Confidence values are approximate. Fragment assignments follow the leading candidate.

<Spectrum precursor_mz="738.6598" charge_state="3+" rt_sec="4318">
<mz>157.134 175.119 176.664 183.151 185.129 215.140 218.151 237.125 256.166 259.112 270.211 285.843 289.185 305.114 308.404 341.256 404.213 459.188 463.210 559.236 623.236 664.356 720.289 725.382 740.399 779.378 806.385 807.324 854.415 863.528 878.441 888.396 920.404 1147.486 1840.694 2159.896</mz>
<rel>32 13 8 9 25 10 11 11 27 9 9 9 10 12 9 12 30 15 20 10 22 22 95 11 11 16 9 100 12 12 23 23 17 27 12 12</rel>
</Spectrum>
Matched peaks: a2 = 157.13; y1 = 175.12; b2 = 185.13; b3 = 256.17; y4 = 463.21; y5 = 623.24; y6 = 720.29; b8-CH4SO = 725.38; y7 = 807.32; y8 = 920.40; b11 = 1147.49
Sequence: AIAIASDM[Oxidation]QDDFISPC[Carbamidomethyl]GAC[Carbamidomethyl]R
How sure: probable, 90%
Source protein: Cytidine deaminase (CDA, P32320)
Taxon: Homo sapiens
Residues the ladder does not order: A1-I2, I4-D11, G17-C19

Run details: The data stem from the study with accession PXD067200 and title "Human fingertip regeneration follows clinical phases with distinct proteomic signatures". The sample comes from Homo sapiens. Recorded for this sample: material: wound fluid; clinical group: fingertip amputation wound; treatment: silicone finger cap. Enzyme: trypsin. What were the spectra measured on? Q Exactive HF.